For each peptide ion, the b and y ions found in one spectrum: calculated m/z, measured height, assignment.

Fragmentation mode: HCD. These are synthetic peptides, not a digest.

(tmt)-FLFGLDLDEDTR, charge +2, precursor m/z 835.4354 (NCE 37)
175.119 1100 y1
276.167 10000 y2
377.239 2900 b1
391.194 500 y3
490.323 2100 b2
520.236 1600 y4
635.263 200 y5
637.391 1000 b3
694.413 1000 b4
748.347 1500 y6
807.497 800 b5
863.374 200 y7
922.524 1500 b6
1033.480 600 y9
1035.608 200 b7
1150.635 600 b8
1180.548 500 y10
1279.677 100 b9
1293.632 300 y11
1394.704 500 b10

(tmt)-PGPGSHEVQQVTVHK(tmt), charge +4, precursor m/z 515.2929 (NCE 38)
257.171 7598 y2++
306.705 900 y3++
357.229 600 y4++
376.276 7798 y1
381.708 3301 b6++
384.244 1500 b2
406.763 500 y5++
446.230 7202 b7++
470.793 500 y6++
478.607 500 y10+++
481.297 100 b3
495.764 5000 b8++
507.618 200 y11+++
513.335 10000 y2
534.822 600 y7++
538.319 1700 b4
559.793 6802 b9++
561.632 200 b14+++
584.356 1400 y8++
612.403 2900 y3
623.823 6499 b10++
625.351 4800 b5
648.877 1000 y9++
673.357 1100 b11++
713.451 3201 y4
723.881 200 b12++
762.410 600 b6
773.415 200 b13++
812.519 800 y5
891.452 700 b7
940.578 300 y6
990.521 600 b8
1118.579 200 b9

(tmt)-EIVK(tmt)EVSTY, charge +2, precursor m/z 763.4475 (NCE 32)
182.081 400 y1
283.129 600 y2
359.213 4199 b1
370.161 100 y3
464.815 2200 b4++
472.297 3301 b2
529.337 10000 b5++
571.365 3101 b3
578.871 8599 b6++
622.387 7002 b7++
672.911 4600 b8++
928.623 400 b4
955.530 2400 y6
1054.598 2000 y7
1057.666 800 b5
1156.734 400 b6
1167.682 2000 y8
1243.766 200 b7

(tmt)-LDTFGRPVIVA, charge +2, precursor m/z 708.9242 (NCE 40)
189.123 1400 y2
302.207 300 y3
343.254 3701 b1
458.281 10000 b2
460.264 4199 b6++
498.329 1000 y5
508.790 1000 b7++
558.324 2800 b8++
559.329 4800 b3
614.866 2100 b9++
654.430 300 y6
664.400 1000 b10++
706.397 3799 b4
711.451 800 y7
763.419 2400 b5
858.520 1300 y8
919.520 300 b6
959.567 5601 y9
1074.594 2100 y10
1115.641 200 b8

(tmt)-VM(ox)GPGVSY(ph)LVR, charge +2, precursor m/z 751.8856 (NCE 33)
175.119 10000 y1
274.187 700 y2
329.239 7202 b1
387.271 400 y3
476.274 1899 b2
485.742 300 y8++
533.295 1100 b3
630.301 400 y4
687.370 300 b5
717.333 800 y5
786.438 1100 b6
816.402 200 y6
873.470 400 b7
970.476 1100 y8
1027.497 1300 y9
1116.500 300 b8
1174.533 700 y10
1229.584 400 b9
1328.652 900 b10

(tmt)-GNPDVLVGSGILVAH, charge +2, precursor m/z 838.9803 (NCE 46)
156.077 10000 y1
227.114 3201 y2
287.192 1200 b1
326.182 300 y3
401.235 3601 b2
498.287 600 b3
613.314 9800 b4
712.383 5898 b5
825.467 3501 b6
924.535 700 b7
981.557 300 b8
1068.589 200 b9
1125.610 500 b10

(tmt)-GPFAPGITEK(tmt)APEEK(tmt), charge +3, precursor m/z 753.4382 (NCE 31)
287.192 3201 b1
376.276 4399 y1
505.318 2200 y2
531.313 1700 b3
580.358 3201 y6++
602.350 7100 b4
695.403 2400 y8++
728.932 5498 b10++
731.414 10000 y4
751.945 1000 y9++
756.424 1000 b6
764.450 8398 b11++
802.451 3101 y5
828.982 8599 y11++
864.501 1500 y12++
869.508 800 b7
877.498 1600 b13++
942.019 1100 b14++
986.561 1899 y14++
1099.599 700 b9

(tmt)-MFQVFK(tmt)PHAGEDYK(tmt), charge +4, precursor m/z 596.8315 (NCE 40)
361.211 1300 b1
376.276 2900 y1
491.953 1000 b8+++
508.279 1700 b2
515.632 400 b9+++
524.767 400 y7++
534.639 300 b10+++
539.339 3501 y2
573.293 400 y8++
615.996 600 b12+++
620.370 10000 b6++
636.338 2800 b3
654.366 1801 y3
668.896 200 b7++
735.406 1600 b4
737.426 700 b8++
751.922 300 y9++
783.409 600 y4
825.456 300 y10++
840.430 2500 y5
865.976 100 b11++
882.474 500 b5
911.467 1801 y6
923.490 200 b12++
1048.526 300 y7
1145.579 400 y8

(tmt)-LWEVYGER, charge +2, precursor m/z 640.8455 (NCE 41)
175.119 7798 y1
304.162 400 y2
343.254 5698 b1
361.183 1000 y3
524.246 1300 y4
529.334 2900 b2
623.315 3301 y5
658.376 10000 b3
752.357 1200 y6
757.445 3301 b4
920.508 500 b5
938.437 2900 y7
977.529 800 b6

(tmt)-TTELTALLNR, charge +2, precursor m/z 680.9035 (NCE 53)
175.119 9199 y1
289.162 1500 y2
331.218 3899 b1
402.246 800 y3
432.266 2700 b2
515.330 500 y4
561.308 10000 b3
586.367 500 y5
674.392 3799 b4
687.415 300 y6
775.440 2500 b5
800.499 300 y7
846.477 600 b6

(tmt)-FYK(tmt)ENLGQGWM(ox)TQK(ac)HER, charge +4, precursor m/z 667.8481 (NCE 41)
175.119 3301 y1
221.114 800 y3++
304.162 2200 y2
306.167 300 y4++
370.196 200 y5++
377.239 1200 b1
420.720 400 y6++
441.220 3201 y3
449.284 1899 b3++
494.237 200 y7++
513.805 3501 b4++
540.302 600 b2
570.826 10000 b5++
611.326 3101 y4
627.368 3201 b6++
655.879 5400 b7++
719.908 4500 b8++
739.385 2600 y5
748.419 5498 b9++
840.432 4299 y6
987.468 500 y7
1026.602 200 b4
1253.729 200 b6
1310.751 200 b7

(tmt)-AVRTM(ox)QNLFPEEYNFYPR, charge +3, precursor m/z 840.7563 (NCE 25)
523.784 1538 b7++
580.326 3076 b8++
582.303 1538 y4
607.777 3076 y9++
653.861 10000 b9++
681.312 769 y10++
766.908 1538 b11++
859.410 1538 y6
969.983 769 b14++
988.452 1538 y7
1043.517 769 b15++
1117.495 769 y8
1125.049 769 b16++
1214.548 7690 y9
1361.616 1538 y10

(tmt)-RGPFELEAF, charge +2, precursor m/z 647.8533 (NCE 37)
166.086 3000 y1
237.123 1300 y2
344.211 500 b4++
366.166 100 y3
386.271 500 b1
408.732 6899 b5++
443.293 300 b2
465.274 2800 b6++
529.795 10000 b7++
565.314 2300 b8++
687.414 500 b4
816.457 3501 b5
929.541 1000 b6
1058.583 2600 b7
1129.620 400 b8

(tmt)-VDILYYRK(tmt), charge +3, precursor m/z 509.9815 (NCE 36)
266.692 400 y2++
329.239 1000 b1
348.224 700 y3++
376.276 4800 y1
429.755 600 y4++
444.266 10000 b2
486.297 800 y5++
532.377 200 y2
542.839 9800 y6++
557.350 7002 b3
576.834 700 b7++
600.353 2100 y7++
670.434 6602 b4
695.440 300 y3
833.497 2500 b5
858.503 400 y4
971.588 500 y5
996.560 400 b6
1199.699 500 y7